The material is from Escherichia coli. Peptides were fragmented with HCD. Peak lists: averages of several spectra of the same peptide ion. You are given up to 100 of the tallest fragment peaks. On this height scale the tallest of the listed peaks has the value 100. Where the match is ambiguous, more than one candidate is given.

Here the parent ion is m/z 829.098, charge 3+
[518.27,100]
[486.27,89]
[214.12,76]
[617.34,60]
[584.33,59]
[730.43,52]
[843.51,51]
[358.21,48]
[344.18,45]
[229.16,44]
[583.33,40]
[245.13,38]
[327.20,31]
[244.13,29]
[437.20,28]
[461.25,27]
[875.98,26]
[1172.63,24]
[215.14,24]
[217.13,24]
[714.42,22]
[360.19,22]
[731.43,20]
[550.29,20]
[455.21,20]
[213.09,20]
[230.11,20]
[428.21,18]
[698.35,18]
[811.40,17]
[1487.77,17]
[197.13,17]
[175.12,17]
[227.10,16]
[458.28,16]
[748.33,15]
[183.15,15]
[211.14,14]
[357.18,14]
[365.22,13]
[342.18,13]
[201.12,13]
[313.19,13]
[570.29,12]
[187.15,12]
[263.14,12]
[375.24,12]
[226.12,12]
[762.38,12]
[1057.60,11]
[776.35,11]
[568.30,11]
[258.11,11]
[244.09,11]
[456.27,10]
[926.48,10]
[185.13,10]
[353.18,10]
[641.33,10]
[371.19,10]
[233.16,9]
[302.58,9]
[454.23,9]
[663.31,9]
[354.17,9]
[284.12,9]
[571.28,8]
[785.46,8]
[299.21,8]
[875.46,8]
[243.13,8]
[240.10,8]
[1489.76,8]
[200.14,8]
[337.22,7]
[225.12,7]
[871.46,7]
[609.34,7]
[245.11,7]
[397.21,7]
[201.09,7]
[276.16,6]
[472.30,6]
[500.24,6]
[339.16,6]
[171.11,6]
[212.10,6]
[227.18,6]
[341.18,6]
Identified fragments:
y1 175.12
y2 276.16
y4 461.25
y5 518.27
y6 617.34
y7 730.43
y8 843.51
y10 1057.60
y11 1172.63
y14 1487.77
b2 171.11
b5 571.28
internal-VGG 214.12
internal-ALQ 313.19
internal-LVGG 327.20
internal-VGGQ 342.18
y7 isotope 731.43
Sequences that fit:
  VALQD(co2)AGLSVSDIDDVILVGGQTR [99%]
Calculated monoisotopic mass: 2484.2708 Da
Backbone bonds with an ion: 12 of 23
Source protein: Chaperone protein DnaK (dnaK, P0A6Y8)
Position in protein: 322-345
Protein's organism: Escherichia coli
Order taken from the database: V1-A2, L3-D5, A6-V10, S11-I13, D15-V16, G21-Q22